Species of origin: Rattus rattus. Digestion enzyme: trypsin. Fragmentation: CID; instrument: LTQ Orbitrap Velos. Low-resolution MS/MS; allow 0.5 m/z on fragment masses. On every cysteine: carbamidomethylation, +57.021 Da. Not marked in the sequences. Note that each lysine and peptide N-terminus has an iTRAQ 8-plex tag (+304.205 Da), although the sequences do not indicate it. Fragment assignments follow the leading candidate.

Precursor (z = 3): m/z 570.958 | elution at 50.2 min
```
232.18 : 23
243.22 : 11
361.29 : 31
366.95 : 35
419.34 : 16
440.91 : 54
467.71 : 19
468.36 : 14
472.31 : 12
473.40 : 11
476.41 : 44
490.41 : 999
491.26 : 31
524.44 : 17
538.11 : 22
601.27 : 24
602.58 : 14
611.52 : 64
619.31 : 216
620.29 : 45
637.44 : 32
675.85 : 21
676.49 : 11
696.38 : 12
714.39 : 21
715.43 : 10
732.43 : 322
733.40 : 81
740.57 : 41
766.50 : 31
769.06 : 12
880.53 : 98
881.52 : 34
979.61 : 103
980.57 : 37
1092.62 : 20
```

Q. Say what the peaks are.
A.
| m/z | ion |
|---|---|
| 232.18 | y2 |
| 361.29 | y3 |
| 619.31 | y5 |
| 732.43 | y6 |
| 366.95 | y6++ |
| 419.34 | b1 |
| 637.44 | b3 |
| 766.50 | b4 |
| 880.53 | b5 |
| 440.91 | b5++ |
| 979.61 | b6 |
| 675.85 | b9++ |
| 740.57 | b10++ |
| 601.27 | y5-H2O |
| 714.39 | y6-H2O |
| 620.29 | y5 M+1 |
| 715.43 | y6-H2O M+1 |
| 733.40 | y6 M+1 |
| 881.52 | b5 M+1 |
| 980.57 | b6 M+1 |

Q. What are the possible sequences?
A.
  NAFENVLEEEGR: almost certain

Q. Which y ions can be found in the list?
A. y2, y3, y5 and y6.

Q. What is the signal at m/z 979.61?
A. What appears at m/z 979.61 is b6, namely the first 6 residues (NAFENV), charge 1+.